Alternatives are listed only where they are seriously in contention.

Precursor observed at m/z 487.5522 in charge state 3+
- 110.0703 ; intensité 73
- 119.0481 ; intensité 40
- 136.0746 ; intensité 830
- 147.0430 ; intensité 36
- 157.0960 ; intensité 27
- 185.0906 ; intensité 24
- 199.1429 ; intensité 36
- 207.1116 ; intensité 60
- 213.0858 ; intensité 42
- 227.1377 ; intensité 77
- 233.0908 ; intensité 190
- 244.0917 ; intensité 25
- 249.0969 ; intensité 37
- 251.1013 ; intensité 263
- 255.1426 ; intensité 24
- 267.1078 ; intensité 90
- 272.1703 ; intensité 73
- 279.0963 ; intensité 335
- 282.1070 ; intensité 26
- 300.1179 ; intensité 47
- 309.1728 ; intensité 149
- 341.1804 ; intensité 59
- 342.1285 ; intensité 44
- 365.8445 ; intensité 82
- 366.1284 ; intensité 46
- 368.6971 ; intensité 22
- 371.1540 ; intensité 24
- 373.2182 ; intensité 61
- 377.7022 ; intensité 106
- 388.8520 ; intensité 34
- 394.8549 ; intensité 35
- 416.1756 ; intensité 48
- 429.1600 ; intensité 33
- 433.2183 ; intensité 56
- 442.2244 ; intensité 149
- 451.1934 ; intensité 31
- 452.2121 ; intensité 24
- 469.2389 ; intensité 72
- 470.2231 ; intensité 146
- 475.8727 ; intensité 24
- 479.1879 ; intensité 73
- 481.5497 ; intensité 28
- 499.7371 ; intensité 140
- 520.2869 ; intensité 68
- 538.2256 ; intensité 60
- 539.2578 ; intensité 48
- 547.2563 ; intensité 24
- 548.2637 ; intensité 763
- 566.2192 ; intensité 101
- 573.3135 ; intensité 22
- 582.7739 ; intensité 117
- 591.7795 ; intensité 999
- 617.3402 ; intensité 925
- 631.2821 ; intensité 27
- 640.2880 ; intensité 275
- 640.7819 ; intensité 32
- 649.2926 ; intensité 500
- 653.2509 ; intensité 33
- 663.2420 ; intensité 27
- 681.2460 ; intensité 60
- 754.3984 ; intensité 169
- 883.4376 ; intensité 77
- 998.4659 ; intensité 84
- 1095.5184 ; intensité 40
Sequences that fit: {"YDSPDEHPFTPR": "99%"}
Modified residues: none
Intensity explained: 85%
Backbone bonds with an ion: 10 of 11
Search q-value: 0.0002
Neutral mass: 1459.635 Da
Residues the ladder does not order: P11-R12
Labelled peaks: 272.1703 [y2+] | 373.2182 [y3+] | 520.2869 [y4+] | 617.3402 [y5+] | 309.1728 [y5++] | 754.3984 [y6+] | 377.7022 [y6++] | 883.4376 [y7+] | 442.2244 [y7++] | 998.4659 [y8+] | 499.7371 [y8++] | 1095.5184 [y9+] | 548.2637 [y9++] | 365.8445 [y9+++] | 591.7795 [y10++] | 394.8549 [y10+++] | 649.2926 [y11++] | 279.0963 [b2+] | 366.1284 [b3+] | 255.1426 [y2-NH3+] | 368.6971 [y6-H2O++] | 433.2183 [y7-H2O++] | 539.2578 [y9-H2O++] | 582.7739 [y10-H2O++] | 640.2880 [y11-H2O++] | 640.7819 [y11-NH3++] | 251.1013 [a2+] | 481.5497 [p-H2O+++] | 157.0960 [int(SP-CO)] | 185.0906 [int(SP)] | 213.0858 [int(PD)] | 249.0969 [int(EH-H2O)] | 267.1078 [int(EH)] | 282.1070 [int(DSP-H2O)] | 300.1179 [int(DSP)] | 342.1285 [int(PDE)] | 429.1600 [int(SPDE)] | 479.1879 [int(PDEH)] | 110.0703 [immonium H] | 136.0746 [immonium Y]

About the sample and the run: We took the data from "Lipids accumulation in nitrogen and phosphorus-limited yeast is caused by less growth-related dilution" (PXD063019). Organisms in this study: Yarrowia lipolytica and Rhodotorula toruloides. Protease for the digest: trypsin. Fragmented by HCD.